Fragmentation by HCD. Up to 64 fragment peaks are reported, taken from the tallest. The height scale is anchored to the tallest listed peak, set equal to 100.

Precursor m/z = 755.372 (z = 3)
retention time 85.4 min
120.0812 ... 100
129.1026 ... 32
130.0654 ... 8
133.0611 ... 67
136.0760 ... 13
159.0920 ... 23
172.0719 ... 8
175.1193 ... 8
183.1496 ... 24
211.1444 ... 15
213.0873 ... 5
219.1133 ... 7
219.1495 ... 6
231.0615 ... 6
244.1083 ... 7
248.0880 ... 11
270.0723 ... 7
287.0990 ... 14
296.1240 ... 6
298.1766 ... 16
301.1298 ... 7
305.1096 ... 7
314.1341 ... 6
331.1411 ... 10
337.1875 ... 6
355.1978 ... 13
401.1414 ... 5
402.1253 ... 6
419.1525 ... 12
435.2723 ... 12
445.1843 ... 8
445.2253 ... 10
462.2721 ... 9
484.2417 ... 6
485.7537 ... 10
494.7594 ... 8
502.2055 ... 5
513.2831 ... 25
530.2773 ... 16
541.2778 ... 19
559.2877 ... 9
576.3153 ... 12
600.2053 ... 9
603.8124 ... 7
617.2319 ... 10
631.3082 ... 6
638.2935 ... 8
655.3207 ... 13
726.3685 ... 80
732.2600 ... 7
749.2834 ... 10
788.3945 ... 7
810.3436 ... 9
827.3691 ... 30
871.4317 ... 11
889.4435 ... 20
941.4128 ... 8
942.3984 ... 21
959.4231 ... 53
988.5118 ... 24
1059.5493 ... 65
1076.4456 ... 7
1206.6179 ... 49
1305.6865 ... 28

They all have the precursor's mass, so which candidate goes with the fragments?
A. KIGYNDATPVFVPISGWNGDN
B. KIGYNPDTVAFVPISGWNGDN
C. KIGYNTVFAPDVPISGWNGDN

It's B: KIGYNPDTVAFVPISGWNGDN.

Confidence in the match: 99%
Annotated peaks: immonium F (120.08) | y1 (133.06) | immonium Y (136.08) | immonium W (159.09) | int NG (172.07) | int PI-28 (183.15) | int PI (211.14) | int PD (213.09) | int AF (219.11) | y2-17 (231.06) | int GW (244.11) | y2 (248.09) | y3-18 (287.10) | int PDT-18 (296.12) | int PIS (298.18) | int WN (301.13) | y3 (305.11) | int PDT (314.13) | int SGW (331.14) | b6^2+ (337.19) | int PISG (355.20) | y4-18 (401.14) | y4-17 (402.13) | y4 (419.15) | int SGWN (445.18) | b8^2+ (445.23) | b4 (462.27) | int PDTVA (484.24) | b9-18^2+ (485.75) | b9^2+ (494.76) | b10^2+ (530.28) | int PISGW (541.28) | b5-17 (559.29) | b5 (576.32) | b11^2+ (603.81) | int PDTVAF (631.31) | int PISGWN (655.32) | y7-17 (732.26) | y7 (749.28) | b7 (788.39) | b8-18 (871.43) | b8 (889.44) | y9-18 (941.41) | y9-17 (942.40) | y9 (959.42) | b9 (988.51) | b10 (1059.55) | b11 (1206.62) | b12 (1305.69)